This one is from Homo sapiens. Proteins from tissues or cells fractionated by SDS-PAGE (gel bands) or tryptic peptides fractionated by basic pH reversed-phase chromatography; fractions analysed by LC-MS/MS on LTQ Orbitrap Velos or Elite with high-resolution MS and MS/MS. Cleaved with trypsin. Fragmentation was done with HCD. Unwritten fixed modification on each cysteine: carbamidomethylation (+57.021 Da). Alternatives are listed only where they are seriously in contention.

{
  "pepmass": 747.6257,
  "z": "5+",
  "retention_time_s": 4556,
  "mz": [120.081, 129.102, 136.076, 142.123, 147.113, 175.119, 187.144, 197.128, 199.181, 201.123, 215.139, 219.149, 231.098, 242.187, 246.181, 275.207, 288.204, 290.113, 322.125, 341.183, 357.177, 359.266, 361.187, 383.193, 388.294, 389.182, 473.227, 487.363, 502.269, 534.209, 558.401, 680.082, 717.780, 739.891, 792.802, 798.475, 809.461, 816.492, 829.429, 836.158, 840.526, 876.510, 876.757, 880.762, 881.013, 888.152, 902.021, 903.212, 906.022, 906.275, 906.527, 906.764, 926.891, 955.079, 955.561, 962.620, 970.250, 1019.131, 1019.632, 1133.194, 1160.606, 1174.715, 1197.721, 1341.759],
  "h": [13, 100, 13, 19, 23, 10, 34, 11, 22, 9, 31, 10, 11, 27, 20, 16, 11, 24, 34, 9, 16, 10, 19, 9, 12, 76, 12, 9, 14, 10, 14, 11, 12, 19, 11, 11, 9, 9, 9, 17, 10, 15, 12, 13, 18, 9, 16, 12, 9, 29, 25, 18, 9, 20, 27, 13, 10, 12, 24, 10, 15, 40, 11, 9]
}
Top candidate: LTEELNKEATVIQDLKTELLQRPGIEDVAVLKK (prob. 90%)
Modifications: none; Elemental formula: C165H285N43O54; Calculated monoisotopic mass: 3733.0877 Da; Source protein: Early endosome antigen 1 (EEA1, Q15075); Location: 196-228; Order taken from the database: L1-T2, L5-V11, Q13-V28
Peak annotations: y1 (147.11), y2 (275.21), y3 (388.29), y4 (487.36), y5 (558.40), y21+++ (798.48), y22+++ (836.16), b2 (215.14), b4 (473.23), y1-H2O (129.10), b2-H2O (197.13), a2 (187.14)